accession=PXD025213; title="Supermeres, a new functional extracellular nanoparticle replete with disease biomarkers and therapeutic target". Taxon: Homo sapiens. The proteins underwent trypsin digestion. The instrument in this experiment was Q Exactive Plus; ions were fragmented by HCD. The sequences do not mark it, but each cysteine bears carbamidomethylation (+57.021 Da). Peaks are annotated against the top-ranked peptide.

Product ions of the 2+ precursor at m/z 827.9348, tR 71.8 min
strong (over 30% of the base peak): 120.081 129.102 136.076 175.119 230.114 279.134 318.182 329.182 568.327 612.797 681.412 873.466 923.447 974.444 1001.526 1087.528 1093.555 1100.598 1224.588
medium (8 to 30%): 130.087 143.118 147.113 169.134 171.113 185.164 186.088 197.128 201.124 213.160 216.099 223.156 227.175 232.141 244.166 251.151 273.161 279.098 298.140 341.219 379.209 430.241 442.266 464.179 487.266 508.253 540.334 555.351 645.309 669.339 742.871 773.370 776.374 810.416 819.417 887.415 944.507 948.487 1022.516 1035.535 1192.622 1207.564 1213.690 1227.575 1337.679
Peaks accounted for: 175.119 = y1 +R, 232.141 = y2 +G, 379.209 = y3 +F, 508.253 = y4 +E, 645.309 = y5 +H, 773.370 = y6 +Q, 887.415 = y7 +N, 974.444 = y8 +S, 1087.528 = y9 +L, 1224.588 = y10 +H, 612.797 = y10^2, 1337.679 = y11 +L, 669.339 = y11^2, 742.871 = y12^2 +F, 171.113 = b2 +GI, 318.182 = b3 +F, 568.327 = b5 +LH, 681.412 = b6 +L, 1207.564 = y10-NH3, 143.118 = a2, 819.417 = precursor-NH3^2, 201.124 = internal-LS, 223.156 = internal-LH-CO, 251.151 = internal-LH, 120.081 = Imm-F
Sequence: GIFLHLSNQHEFGR
Confidence: 99%
Mods: none
Explained intensity: 48%
Bond coverage: 12 of 13
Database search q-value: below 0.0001
From protein: Multifunctional procollagen lysine hydroxylase and glycosyltransferase LH3 (PLOD3, O60568)
Position in protein: 501-514
Species: Homo sapiens
Observed mass: 1653.855 Da
Likely co-fragmented peptide: YDGQVAVFGSDLQEK [z=2] - 147.113 = y1, 279.098 = b2, 464.179 = b4, 776.374 = y7, 923.447 = y8, 1022.516 = y9, 1093.555 = y10, 1192.622 = y11